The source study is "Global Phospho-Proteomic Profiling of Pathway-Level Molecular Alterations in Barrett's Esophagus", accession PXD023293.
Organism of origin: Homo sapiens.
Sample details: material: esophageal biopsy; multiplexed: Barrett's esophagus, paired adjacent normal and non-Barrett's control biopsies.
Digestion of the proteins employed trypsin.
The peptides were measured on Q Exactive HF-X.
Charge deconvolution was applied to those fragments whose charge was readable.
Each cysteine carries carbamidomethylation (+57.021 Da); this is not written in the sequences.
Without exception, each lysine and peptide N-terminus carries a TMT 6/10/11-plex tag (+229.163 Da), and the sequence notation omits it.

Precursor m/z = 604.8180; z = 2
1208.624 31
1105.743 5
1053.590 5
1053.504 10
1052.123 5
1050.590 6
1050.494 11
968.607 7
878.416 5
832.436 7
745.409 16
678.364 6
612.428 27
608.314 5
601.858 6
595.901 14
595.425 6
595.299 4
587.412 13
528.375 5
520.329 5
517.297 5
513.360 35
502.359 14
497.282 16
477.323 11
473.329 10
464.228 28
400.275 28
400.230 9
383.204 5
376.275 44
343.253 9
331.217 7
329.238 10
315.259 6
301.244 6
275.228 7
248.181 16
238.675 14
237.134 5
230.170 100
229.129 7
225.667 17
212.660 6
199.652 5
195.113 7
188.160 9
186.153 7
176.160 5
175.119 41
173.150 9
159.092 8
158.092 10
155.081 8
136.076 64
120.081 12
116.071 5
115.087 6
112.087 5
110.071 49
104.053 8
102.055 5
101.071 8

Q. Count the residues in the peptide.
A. It has 8 residues.

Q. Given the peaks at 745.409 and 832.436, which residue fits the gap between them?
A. Between the peaks lies a gap of 87.027, matching serine (S), for which the residue mass is 87.032.

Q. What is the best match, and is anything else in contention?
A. TWLDSMAR
How sure: 95%

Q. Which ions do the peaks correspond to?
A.
- 230.170: intact tag
- 175.119: y1
- 1208.624: precursor
- 464.228: y4
- 745.409: b4
- 158.092: y1-NH3
- 104.053: imm. M
- 159.092: imm. W
- 229.129: y2-NH3
- 331.217: b1
- 832.436: b5
- 878.416: y7
- 112.087: imm. R-NH3
- 517.297: b2

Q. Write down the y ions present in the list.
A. y1, y4 and y7.